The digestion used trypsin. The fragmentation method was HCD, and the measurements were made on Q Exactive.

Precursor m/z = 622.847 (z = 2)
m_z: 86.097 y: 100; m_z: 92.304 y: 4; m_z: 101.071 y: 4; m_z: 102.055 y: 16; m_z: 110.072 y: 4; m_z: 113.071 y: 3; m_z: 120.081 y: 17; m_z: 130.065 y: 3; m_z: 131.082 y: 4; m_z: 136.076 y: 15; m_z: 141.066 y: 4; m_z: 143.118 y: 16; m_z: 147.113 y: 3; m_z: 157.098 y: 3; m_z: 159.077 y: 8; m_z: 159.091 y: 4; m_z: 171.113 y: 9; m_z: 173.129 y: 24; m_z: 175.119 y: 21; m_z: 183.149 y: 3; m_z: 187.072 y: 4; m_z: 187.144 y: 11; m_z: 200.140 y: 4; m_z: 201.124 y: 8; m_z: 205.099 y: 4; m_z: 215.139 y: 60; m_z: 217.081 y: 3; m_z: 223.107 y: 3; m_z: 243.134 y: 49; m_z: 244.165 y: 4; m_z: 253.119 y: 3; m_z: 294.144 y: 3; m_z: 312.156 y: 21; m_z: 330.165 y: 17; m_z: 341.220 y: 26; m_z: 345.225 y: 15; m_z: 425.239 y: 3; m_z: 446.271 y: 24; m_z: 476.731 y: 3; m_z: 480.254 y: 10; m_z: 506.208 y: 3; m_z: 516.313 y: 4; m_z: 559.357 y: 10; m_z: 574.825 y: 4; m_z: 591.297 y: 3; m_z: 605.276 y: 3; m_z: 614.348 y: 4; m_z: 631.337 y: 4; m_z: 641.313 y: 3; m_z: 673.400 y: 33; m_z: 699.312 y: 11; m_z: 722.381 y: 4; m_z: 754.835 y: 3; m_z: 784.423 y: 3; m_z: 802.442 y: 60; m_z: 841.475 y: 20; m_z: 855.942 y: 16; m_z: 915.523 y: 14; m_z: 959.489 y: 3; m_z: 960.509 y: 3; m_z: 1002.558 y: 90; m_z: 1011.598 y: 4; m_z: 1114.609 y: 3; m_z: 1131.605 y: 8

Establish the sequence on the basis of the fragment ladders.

Precursor record: m/z 622.847 | charge 2+ | neutral mass 1243.679 Da.

The y ions, taken from the C-terminus, build up from water plus a proton (19.018):
y1 175.119: +156.101 = R
y3 345.225: +170.106 = possibly A + V, or G + L/I
y4 446.271: +101.046 = T
y5 559.357: +113.086 = L/I
y6 673.400: +114.043 = N
y7 802.442: +129.042 = E
y8 915.523: +113.081 = L/I
y9 1002.558: +87.035 = S
y10 1131.605: +129.047 = E
End of the y ladder to MH+: 113.08 = L/I

Start at 1.007 (a proton) and follow the b series from the N-terminus:
b2 243.134: +242.127 = possibly E + L/I, or K + N
b3 330.165: +87.031 = S

Combined: LESLENLT{170.106}R. These steps give only the mass of each gap. Any L could be I.

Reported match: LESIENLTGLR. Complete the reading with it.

170.106 = GL (calculated 170.106)
Calculated mass 1243.677 Da; observed 1243.679 Da.

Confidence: 0.99
Explained peaks: 86.097 imm. L/I; 102.055 imm. E; 131.082 int(TG-CO); 141.066 int(TG-H2O); 143.118 int(GL-CO); 159.077 int(TG); 171.113 int(GL); 173.129 int(SI-CO); 175.119 y1; 201.124 int(SI); 215.139 a2; 217.081 int(ES); 243.134 b2; 312.156 b3-H2O; 330.165 b3; 345.225 y3; 425.239 b4-H2O; 446.271 y4; 559.357 y5; 673.400 y6; 802.442 y7; 915.523 y8; 1002.558 y9; 1131.605 y10